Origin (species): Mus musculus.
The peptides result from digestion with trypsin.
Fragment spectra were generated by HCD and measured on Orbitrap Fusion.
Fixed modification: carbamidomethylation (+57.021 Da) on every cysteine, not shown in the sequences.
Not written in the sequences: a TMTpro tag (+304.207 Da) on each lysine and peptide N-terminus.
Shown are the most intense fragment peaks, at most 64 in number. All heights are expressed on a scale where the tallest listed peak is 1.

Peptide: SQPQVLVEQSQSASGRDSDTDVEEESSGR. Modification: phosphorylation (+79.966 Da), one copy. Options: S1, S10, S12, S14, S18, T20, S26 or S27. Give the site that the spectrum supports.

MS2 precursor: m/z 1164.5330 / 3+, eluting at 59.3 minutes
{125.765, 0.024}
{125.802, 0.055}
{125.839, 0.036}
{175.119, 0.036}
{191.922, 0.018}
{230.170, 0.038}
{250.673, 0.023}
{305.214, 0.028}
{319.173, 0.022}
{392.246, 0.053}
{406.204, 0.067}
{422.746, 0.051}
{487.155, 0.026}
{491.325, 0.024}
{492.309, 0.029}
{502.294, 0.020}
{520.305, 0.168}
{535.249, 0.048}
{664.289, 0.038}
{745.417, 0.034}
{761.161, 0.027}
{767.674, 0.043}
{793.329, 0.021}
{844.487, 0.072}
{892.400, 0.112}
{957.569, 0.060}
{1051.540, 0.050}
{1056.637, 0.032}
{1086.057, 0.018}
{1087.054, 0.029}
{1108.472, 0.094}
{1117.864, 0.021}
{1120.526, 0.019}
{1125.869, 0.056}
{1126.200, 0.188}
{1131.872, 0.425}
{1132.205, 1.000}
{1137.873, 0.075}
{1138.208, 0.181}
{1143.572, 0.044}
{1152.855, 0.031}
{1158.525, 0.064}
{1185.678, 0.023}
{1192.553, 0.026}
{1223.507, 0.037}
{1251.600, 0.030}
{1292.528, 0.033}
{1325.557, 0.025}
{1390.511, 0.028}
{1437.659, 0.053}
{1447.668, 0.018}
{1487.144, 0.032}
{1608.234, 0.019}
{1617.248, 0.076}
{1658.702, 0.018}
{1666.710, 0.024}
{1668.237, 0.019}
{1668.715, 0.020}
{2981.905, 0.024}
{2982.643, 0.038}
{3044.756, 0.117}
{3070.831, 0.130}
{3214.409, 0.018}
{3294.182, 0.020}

What is seen for y10 at 1108.472, b19^2 at 1192.553 and y11 at 1223.507 fits S18 and does not fit T20. b17^2 at 1051.540 and y12 at 1390.511: consistent with S18, not with S14. The modification must be on S18, not on S12, to fit b17^2 at 1051.540 and y12 at 1390.511. With the modification at S18, the peptide reads SQPQVLVEQSQSASGRDS[Phospho]DTDVEEESSGR.

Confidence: probable, 95%
Peaks accounted for: 175.119 y1; 305.214 whole tag; 319.173 y3; 392.246 b1; 406.204 y4; 492.309 a2; 502.294 b2-18; 520.305 b2; 535.249 y5; 664.289 y6; 745.417 b4; 793.329 y7; 844.487 b5; 892.400 y8; 957.569 b6; 1051.540 b17^2; 1056.637 b7; 1086.057 b18-98^2; 1108.472 y10; 1131.872 parent-98^3; 1132.205 parent-98^3 13C; 1143.572 b19-98^2; 1158.525 parent-18^3; 1185.678 b8; 1192.553 b19^2; 1223.507 y11; 1251.600 b21-98^2; 1292.528 y12-98; 1390.511 y12; 1437.659 y27-98^2